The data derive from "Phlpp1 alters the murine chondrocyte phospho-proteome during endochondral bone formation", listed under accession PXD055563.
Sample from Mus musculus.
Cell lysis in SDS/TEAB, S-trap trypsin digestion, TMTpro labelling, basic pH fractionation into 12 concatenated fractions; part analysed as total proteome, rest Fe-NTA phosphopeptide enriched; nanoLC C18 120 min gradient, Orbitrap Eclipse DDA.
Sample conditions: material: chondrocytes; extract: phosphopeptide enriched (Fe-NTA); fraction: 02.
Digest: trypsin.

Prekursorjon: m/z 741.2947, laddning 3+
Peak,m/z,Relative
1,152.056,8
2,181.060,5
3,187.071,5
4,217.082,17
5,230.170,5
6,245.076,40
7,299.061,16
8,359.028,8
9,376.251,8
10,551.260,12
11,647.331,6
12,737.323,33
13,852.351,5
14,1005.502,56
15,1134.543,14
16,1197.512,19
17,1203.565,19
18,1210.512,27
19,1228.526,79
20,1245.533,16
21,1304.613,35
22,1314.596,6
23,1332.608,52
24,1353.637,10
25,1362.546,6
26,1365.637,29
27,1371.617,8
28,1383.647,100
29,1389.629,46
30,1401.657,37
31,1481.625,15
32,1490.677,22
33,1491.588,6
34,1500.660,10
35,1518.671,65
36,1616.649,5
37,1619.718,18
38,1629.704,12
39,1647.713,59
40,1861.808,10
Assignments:
- 1005.502: b9
- 1134.543: b10 +E
- 1616.649: b14
- 245.076: y2-H2O
- 1203.565: b11-H3PO4
- 1332.608: b12-H3PO4
- 1389.629: b13-H3PO4
- 1518.671: b14-H3PO4
- 1647.713: b15-H3PO4
- 1861.808: b17-H3PO4
Putative peptide: (+304.21)-RGGGSGGGDES(+79.97)EGEEVDED [fairly confident, 90%]
PTMs: a TMTpro tag on the N-terminus and phosphorylation on S11 | Elemental formula: C76[13C]7H130N23[15N]2O44P | Error: +0.3 ppm | Share of listed intensity explained: 39% | Bond coverage: 3 of 18 | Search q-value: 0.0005 | Protein match: Transcriptional regulator protein Pur-beta (Purb, O35295) | Precursor neutral mass: 2220.862 Da | Order taken from the database: R1-D9, S11-E14, E15-D19